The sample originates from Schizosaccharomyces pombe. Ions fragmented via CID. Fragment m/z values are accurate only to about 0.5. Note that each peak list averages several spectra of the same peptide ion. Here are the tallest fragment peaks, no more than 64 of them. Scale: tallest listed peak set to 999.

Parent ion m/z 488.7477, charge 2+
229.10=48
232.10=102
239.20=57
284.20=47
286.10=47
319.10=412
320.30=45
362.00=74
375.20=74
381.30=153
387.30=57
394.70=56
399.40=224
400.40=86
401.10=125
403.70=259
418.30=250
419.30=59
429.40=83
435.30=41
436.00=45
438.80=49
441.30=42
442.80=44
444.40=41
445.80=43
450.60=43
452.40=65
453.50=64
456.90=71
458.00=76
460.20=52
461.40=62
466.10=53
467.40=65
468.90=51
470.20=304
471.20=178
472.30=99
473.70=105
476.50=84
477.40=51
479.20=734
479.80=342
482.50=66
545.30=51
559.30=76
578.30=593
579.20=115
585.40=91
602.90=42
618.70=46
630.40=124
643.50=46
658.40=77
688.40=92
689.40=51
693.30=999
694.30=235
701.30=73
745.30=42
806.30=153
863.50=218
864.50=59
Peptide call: LGIDC[Carbamidomethyl]VSGR - 99%
Mods: carbamidomethylation on C5
Monoisotopic mass: 975.4808 Da
Share of listed intensity explained: 54%
Source protein: Enoyl-[acyl-carrier-protein] reductase, mitochondrial (etr1, Q10488)
Residues: 253-261
Taxon: Schizosaccharomyces pombe
Ion assignments:
  232.10 y2
  319.10 y3
  418.30 y4
  578.30 y5
  693.30 y6
  806.30 y7
  403.70 y7²⁺
  863.50 y8
  284.20 b3
  399.40 b4
  559.30 b5
  658.40 b6
  745.30 b7
  381.30 b4-H2O
  479.80 p-H2O²⁺
  400.40 b4 13C
  419.30 y4 13C
  579.20 y5 13C
  694.30 y6 13C
  864.50 y8 13C